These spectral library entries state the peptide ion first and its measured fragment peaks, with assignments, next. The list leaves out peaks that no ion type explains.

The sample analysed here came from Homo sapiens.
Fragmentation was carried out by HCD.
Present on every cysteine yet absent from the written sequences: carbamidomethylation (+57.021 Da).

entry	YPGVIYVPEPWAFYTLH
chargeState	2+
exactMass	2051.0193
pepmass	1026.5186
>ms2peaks
mz=110.071 abundance=3716 id=Imm-H
mz=120.081 abundance=3235 id=Imm-F
mz=136.076 abundance=3960 id=Imm-Y
mz=155.081 abundance=3074 id=internal-PG
mz=156.077 abundance=10000 id=y1
mz=159.091 abundance=775 id=Imm-W
mz=197.128 abundance=562 id=internal-VP
mz=215.139 abundance=623 id=internal-TL
mz=227.102 abundance=944 id=internal-PE
mz=233.128 abundance=1619 id=a2
mz=254.150 abundance=7109 id=internal-PGV
mz=261.123 abundance=1638 id=b2
mz=269.161 abundance=1974 id=y2
mz=277.155 abundance=1340 id=internal-IY
mz=284.139 abundance=706 id=internal-PW
mz=318.145 abundance=4155 id=b3
mz=355.175 abundance=1042 id=internal-PWA
mz=367.234 abundance=4434 id=internal-PGVI
mz=370.208 abundance=1266 id=y3
mz=376.223 abundance=955 id=internal-VIY
mz=389.218 abundance=5396 id=a4
mz=417.214 abundance=4866 id=b4
mz=502.305 abundance=2942 id=a5
mz=530.297 abundance=5171 id=b5
mz=533.269 abundance=1338 id=y4
mz=581.271 abundance=945 id=internal-PEPWA
mz=629.366 abundance=2289 id=internal-PGVIYV
mz=680.340 abundance=1488 id=y5
mz=693.359 abundance=2389 id=b6
mz=728.338 abundance=961 id=internal-PEPWAF
mz=751.374 abundance=807 id=y6
mz=764.436 abundance=1218 id=a7
mz=792.429 abundance=2729 id=b7
mz=1018.522 abundance=756 id=b9
mz=1034.507 abundance=1902 id=y8
mz=1260.603 abundance=5381 id=y10
mz=1359.670 abundance=971 id=y11
mz=1522.737 abundance=1088 id=y12
mz=1635.822 abundance=834 id=y13
END
Confidence: very strong, 99%

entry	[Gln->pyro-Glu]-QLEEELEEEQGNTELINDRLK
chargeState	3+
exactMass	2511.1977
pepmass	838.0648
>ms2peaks
mz=197.128 abundance=5566 id=a2
mz=213.086 abundance=2590 id=internal-TE-H2O
mz=215.138 abundance=1937 id=internal-LE-CO
mz=225.123 abundance=3533 id=b2
mz=228.134 abundance=1923 id=internal-IN
mz=231.097 abundance=1592 id=internal-TE
mz=240.096 abundance=688 id=internal-EQ-H2O
mz=241.081 abundance=6987 id=internal-EE-H2O
mz=243.132 abundance=2734 id=internal-LE
mz=258.107 abundance=552 id=internal-EQ
mz=259.092 abundance=10000 id=internal-EE
mz=326.171 abundance=1600 id=a3
mz=354.164 abundance=4707 id=b3
mz=369.139 abundance=558 id=internal-EEQ-H2O
mz=370.125 abundance=1958 id=internal-EEE-H2O
mz=372.176 abundance=1593 id=internal-LEE
mz=387.150 abundance=1450 id=internal-EEQ
mz=388.133 abundance=1743 id=internal-EEE
mz=416.296 abundance=2189 id=y3
mz=465.193 abundance=645 id=b4-H2O
mz=483.207 abundance=4065 id=b4
mz=612.252 abundance=1586 id=b5
mz=636.850 abundance=646 id=y11²⁺
mz=637.351 abundance=743 id=y11²⁺ isotope
mz=645.368 abundance=4204 id=y5
mz=692.366 abundance=770 id=y12-NH3²⁺
mz=700.871 abundance=672 id=y12²⁺
mz=758.453 abundance=2952 id=y6
mz=765.404 abundance=788 id=y13²⁺
mz=820.911 abundance=868 id=y14-H2O²⁺
mz=829.915 abundance=2433 id=y14²⁺
mz=871.538 abundance=1615 id=y7
mz=885.436 abundance=1959 id=y15-H2O²⁺
mz=894.445 abundance=2812 id=y15²⁺
mz=942.463 abundance=857 id=y16-NH3²⁺
mz=950.984 abundance=1656 id=y16²⁺
mz=1000.576 abundance=2017 id=y8
mz=1015.516 abundance=746 id=y17²⁺
mz=1101.617 abundance=2097 id=y9
mz=1215.655 abundance=732 id=y10
mz=1255.654 abundance=742 id=y11-NH3
mz=1272.684 abundance=4050 id=y11
mz=1400.745 abundance=790 id=y12
END
Confidence: strong, 90%

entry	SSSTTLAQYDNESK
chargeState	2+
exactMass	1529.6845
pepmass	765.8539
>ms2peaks
mz=129.103 abundance=1942 id=y1-H2O
mz=130.087 abundance=892 id=y1-NH3
mz=136.076 abundance=825 id=Imm-Y
mz=147.077 abundance=710 id=a2
mz=147.113 abundance=1730 id=y1
mz=175.072 abundance=1125 id=b2
mz=234.145 abundance=1545 id=y2
mz=244.093 abundance=1388 id=b3-H2O
mz=345.140 abundance=1130 id=b4-H2O
mz=377.168 abundance=796 id=internal-SSTT
mz=393.142 abundance=561 id=internal-YDN
mz=446.189 abundance=1348 id=b5-H2O
mz=477.232 abundance=2284 id=y4
mz=559.274 abundance=731 id=b6-H2O
mz=592.258 abundance=2153 id=y5
mz=755.322 abundance=3794 id=y6
mz=865.367 abundance=704 id=y7-H2O
mz=866.357 abundance=2114 id=y7-NH3
mz=883.381 abundance=3054 id=y7
mz=954.418 abundance=10000 id=y8
mz=1067.500 abundance=3777 id=y9
mz=1168.552 abundance=2141 id=y10
mz=1269.608 abundance=834 id=y11
END
Confidence: very strong, 99%

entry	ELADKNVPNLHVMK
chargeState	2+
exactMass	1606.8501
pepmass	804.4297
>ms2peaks
mz=129.102 abundance=10000 id=y1-H2O
mz=130.086 abundance=1171 id=y1-NH3
mz=147.112 abundance=2637 id=y1
mz=187.072 abundance=510 id=internal-AD
mz=215.139 abundance=5488 id=a2
mz=225.123 abundance=658 id=b2-H2O
mz=237.133 abundance=741 id=internal-HV
mz=243.134 abundance=2852 id=b2
mz=244.129 abundance=698 id=internal-DK
mz=278.152 abundance=1020 id=y2
mz=296.160 abundance=646 id=b3-H2O
mz=377.222 abundance=933 id=y3
mz=429.206 abundance=578 id=b4
mz=462.244 abundance=1342 id=internal-PNLH
mz=514.281 abundance=875 id=y4
mz=561.314 abundance=2299 id=internal-PNLHV
mz=607.320 abundance=609 id=b11-H2O²⁺
mz=616.326 abundance=729 id=b11²⁺
mz=653.326 abundance=1024 id=b6-H2O
mz=770.410 abundance=901 id=b7
mz=795.926 abundance=713 id=p-NH3²⁺
mz=838.458 abundance=8716 id=y7
mz=937.526 abundance=1285 id=y8
mz=1051.555 abundance=1537 id=y9
mz=1094.571 abundance=1086 id=b10
END
Confidence: very strong, 99%

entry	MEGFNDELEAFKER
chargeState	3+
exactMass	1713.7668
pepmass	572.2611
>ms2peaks
mz=120.081 abundance=10000 id=Imm-F
mz=175.119 abundance=3828 id=y1
mz=177.102 abundance=2810 id=internal-GF-CO
mz=187.071 abundance=703 id=internal-EG
mz=191.117 abundance=1165 id=internal-AF-CO
mz=205.097 abundance=1316 id=internal-GF
mz=215.138 abundance=890 id=internal-EL-CO
mz=219.112 abundance=650 id=internal-AF
mz=230.076 abundance=1294 id=internal-ND
mz=233.095 abundance=4524 id=a2
mz=243.134 abundance=787 id=internal-EL
mz=261.089 abundance=1414 id=b2
mz=304.161 abundance=1198 id=y2
mz=318.111 abundance=944 id=b3
mz=359.119 abundance=784 id=internal-NDE
mz=432.255 abundance=991 id=y3
mz=579.327 abundance=1825 id=y4
mz=625.804 abundance=1081 id=y10²⁺
mz=650.363 abundance=3408 id=y5
mz=727.844 abundance=368 id=y12²⁺
mz=779.403 abundance=4170 id=y6
mz=892.486 abundance=3062 id=y7
mz=1021.537 abundance=1666 id=y8
mz=1136.556 abundance=1536 id=y9
mz=1250.603 abundance=1281 id=y10
END
Confidence: very strong, 99%

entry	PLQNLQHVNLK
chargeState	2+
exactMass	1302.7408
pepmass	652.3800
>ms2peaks
mz=110.072 abundance=3186 id=Imm-H
mz=129.103 abundance=5048 id=y1-H2O
mz=130.087 abundance=1249 id=y1-NH3
mz=147.114 abundance=4317 id=y1
mz=183.151 abundance=10000 id=a2
mz=211.146 abundance=6571 id=b2
mz=242.151 abundance=848 id=internal-LQ
mz=243.109 abundance=1003 id=internal-QN
mz=260.200 abundance=3080 id=y2
mz=339.206 abundance=3230 id=b3
mz=374.243 abundance=5086 id=y3
mz=453.250 abundance=3075 id=b4
mz=465.766 abundance=1284 id=b8²⁺
mz=473.312 abundance=3087 id=y4
mz=514.272 abundance=1228 id=b9-NH3²⁺
mz=522.788 abundance=5801 id=b9²⁺
mz=538.802 abundance=7350 id=y9-NH3²⁺
mz=547.311 abundance=1729 id=y9²⁺
mz=566.328 abundance=1502 id=b5
mz=603.858 abundance=4499 id=y10²⁺
mz=610.375 abundance=6609 id=y5
mz=643.868 abundance=6070 id=p-NH3²⁺
mz=694.396 abundance=1066 id=b6
mz=721.410 abundance=2891 id=y6-NH3
mz=738.432 abundance=1731 id=y6
mz=831.451 abundance=1515 id=b7
mz=851.513 abundance=3416 id=y7
mz=930.514 abundance=1649 id=b8
mz=948.524 abundance=1515 id=y8-NH3
mz=965.563 abundance=9464 id=y8
mz=1044.566 abundance=3729 id=b9
mz=1076.592 abundance=4735 id=y9-NH3
mz=1093.619 abundance=4808 id=y9
mz=1206.705 abundance=1260 id=y10
END
Confidence: very strong, 99%